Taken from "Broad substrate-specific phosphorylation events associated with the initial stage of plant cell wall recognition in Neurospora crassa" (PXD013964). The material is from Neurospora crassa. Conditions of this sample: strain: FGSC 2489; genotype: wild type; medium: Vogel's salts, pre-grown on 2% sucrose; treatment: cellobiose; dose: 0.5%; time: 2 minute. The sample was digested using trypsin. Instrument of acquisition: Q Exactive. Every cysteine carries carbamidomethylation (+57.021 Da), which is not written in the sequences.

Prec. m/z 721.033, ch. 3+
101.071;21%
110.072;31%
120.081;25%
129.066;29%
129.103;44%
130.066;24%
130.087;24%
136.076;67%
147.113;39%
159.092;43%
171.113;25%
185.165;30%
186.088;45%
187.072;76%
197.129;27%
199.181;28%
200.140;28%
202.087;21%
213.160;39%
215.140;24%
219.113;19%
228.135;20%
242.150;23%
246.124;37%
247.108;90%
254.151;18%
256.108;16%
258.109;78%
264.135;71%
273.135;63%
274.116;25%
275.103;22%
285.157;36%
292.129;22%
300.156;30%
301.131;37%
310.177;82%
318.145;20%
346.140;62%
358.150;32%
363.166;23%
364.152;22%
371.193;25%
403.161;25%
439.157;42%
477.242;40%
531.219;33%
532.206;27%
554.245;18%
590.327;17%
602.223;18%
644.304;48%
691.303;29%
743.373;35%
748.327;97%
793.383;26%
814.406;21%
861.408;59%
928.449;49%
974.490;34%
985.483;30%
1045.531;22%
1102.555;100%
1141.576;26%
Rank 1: QYAGELVANIGALIGHEDYK
ID confidence: near certain, 99%
Elemental formula: C97H149N25O31; Calculated monoisotopic mass: 2160.0851 Da; Intensity explained: 70%; Source protein: Karyopherin Kap123 (NCU05650, Q7S610); Organism: Neurospora crassa; Residues the ladder does not order: Q1-Y2, G4-I10, E17-D18
Labelled peaks:
101.071  a(1)
110.072  immonium H
129.066  AG internal
129.103  y(1)-H2O
130.087  y(1)-NH3
136.076  immonium Y
147.113  y(1)
171.113  VA internal
185.165  LV-CO internal
186.088  AN internal
187.072  GE internal
200.140  NI-CO internal
213.160  LV internal
228.135  NI internal
242.150  IGA internal
258.109  AGE internal
264.135  a(2)
274.116  b(2)-H2O
275.103  b(2)-NH3
285.157  VAN internal
292.129  b(2)
300.156  GEL internal
310.177  y(2)
346.140  b(3)-NH3
363.166  b(3)
371.193  AGEL internal
403.161  b(4)-NH3
439.157  GHED internal
531.219  b(5)-H2O
532.206  b(5)-NH3
554.245  y(4)
644.304  b(6)-H2O
691.303  y(5)
743.373  b(7)-H2O
748.327  y(6)
814.406  b(8)-H2O
861.408  y(7)
928.449  b(9)-H2O
974.490  y(8)
1045.531  y(9)
1102.555  y(10)